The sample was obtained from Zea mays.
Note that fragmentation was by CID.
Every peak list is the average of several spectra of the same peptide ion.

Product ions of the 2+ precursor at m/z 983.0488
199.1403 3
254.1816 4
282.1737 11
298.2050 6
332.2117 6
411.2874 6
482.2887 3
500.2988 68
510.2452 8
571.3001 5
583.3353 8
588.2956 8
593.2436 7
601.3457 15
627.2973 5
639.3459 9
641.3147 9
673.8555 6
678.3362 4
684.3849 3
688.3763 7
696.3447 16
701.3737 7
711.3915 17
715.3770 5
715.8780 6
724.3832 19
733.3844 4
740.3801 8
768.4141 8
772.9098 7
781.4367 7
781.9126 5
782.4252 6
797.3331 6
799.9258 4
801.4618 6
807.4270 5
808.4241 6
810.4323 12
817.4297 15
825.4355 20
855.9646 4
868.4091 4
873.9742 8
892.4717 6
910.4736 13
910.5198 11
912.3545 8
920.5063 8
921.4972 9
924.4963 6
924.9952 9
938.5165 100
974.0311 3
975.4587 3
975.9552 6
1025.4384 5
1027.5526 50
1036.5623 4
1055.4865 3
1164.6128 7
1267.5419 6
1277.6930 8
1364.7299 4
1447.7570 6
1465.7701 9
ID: VVVLN[+0.9840]GQGGIPELSTPAITV
Reliability: 95%
Modifications: deamidation on N5 | Chemical formula: C88H149N21O29 | Monoisotopic mass: 1964.0830 Da | Explained intensity: 59% | Bonds covered: 13 of 19
Matched peaks: {"199.1403": "b2", "282.1737": "PAI internal", "298.2050": "b3", "332.2117": "y3", "411.2874": "b4", "482.2887": "y5-18", "500.2988": "y5", "583.3353": "b6", "601.3457": "y6", "688.3763": "y7", "711.3915": "b7", "768.4141": "b8", "801.4618": "y8", "807.4270": "b9-18", "825.4355": "b9", "910.5198": "a10", "920.5063": "b10-18", "921.4972": "b10-17", "938.5165": "b10", "974.0311": "p-18(2+)", "1027.5526": "y10", "1164.6128": "b12", "1277.6930": "b13", "1364.7299": "b14", "1447.7570": "b15-18", "1465.7701": "b15"}